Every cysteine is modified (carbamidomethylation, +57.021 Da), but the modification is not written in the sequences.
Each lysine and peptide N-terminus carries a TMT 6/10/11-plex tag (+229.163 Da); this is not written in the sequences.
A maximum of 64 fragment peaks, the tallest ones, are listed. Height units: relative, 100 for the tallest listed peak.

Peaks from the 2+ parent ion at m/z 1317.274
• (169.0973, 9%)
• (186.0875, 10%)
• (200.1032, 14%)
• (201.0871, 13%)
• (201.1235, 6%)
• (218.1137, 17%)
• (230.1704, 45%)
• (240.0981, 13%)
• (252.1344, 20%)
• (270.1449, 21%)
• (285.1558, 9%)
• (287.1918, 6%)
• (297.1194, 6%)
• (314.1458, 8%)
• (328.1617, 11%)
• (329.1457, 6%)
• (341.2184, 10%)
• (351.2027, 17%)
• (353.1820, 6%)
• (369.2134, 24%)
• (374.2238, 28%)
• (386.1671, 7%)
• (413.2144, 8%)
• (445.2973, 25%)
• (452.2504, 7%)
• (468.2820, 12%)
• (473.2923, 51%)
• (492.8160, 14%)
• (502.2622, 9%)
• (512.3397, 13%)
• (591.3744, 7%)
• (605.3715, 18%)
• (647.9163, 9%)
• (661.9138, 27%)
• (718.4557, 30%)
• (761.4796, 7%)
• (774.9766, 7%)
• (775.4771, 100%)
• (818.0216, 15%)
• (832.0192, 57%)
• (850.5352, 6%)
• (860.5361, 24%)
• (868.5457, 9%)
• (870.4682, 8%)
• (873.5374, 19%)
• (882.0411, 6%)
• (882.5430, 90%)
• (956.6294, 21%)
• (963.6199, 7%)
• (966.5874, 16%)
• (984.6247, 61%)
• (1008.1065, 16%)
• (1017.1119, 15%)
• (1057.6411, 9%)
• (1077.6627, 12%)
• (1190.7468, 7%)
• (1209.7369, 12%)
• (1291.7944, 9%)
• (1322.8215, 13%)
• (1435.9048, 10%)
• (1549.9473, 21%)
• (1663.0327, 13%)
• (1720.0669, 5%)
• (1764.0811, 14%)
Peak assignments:
- 169.0973: int PA
- 186.0875: int GQ
- 200.1032: y2-H2O
- 201.0871: y2-NH3
- 201.1235: int TV
- 218.1137: y2
- 230.1704: intact tag
- 252.1344: int TPA-H2O
- 270.1449: int TPA
- 285.1558: int VGQ
- 287.1918: b1
- 314.1458: int GQQ
- 328.1617: y3-H2O
- 329.1457: y3-NH3
- 341.2184: int LLN
- 369.2134: int PATV
- 374.2238: b2
- 386.1671: y4-NH3
- 413.2144: int VGQQ
- 445.2973: a3
- 468.2820: int PATVV
- 473.2923: b3
- 502.2622: y5
- 512.3397: int PGK
- 718.4557: b11^2
- 775.4771: b12^2
- 832.0192: b13^2
- 870.4682: y9
- 873.5374: b14-H2O^2
- 882.5430: b14^2
- 956.6294: a6
- 966.5874: b16^2
- 984.6247: b6
- 1008.1065: b17-H2O^2
- 1017.1119: b17^2
- 1057.6411: b18-H2O^2
- 1209.7369: b9
- 1322.8215: b10
- 1435.9048: b11
- 1549.9473: b12
- 1663.0327: b13
- 1764.0811: b14
Matches:
* GSVPGKPGALLNITPATVVGQQA (99%)
Elemental formula: C112[13C]8H203N29[15N]2O34; Matched intensity: 79%; Bonds covered: 14 of 22; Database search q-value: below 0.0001; Protein match: Large ribosomal subunit protein uL3 (rplC, Q31L07); Residues: 191-213; Observed mass: 2632.533 Da

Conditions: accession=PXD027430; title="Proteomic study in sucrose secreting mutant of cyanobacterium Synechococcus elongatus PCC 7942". Sample origin: Synechococcus elongatus PCC 7942 = FACHB-805. Protein pellets digested with trypsin in ammonium bicarbonate/trifluoroethanol after TCEP/iodoacetamide; C18 StageTip cleanup; TMT labelling, pooled, SepPak cleanup; nanoLC C18 125 min gradient; Q Exactive HF-X, top-10 HCD. Conditions of this sample: strain: PCC 7942. enzyme=trypsin.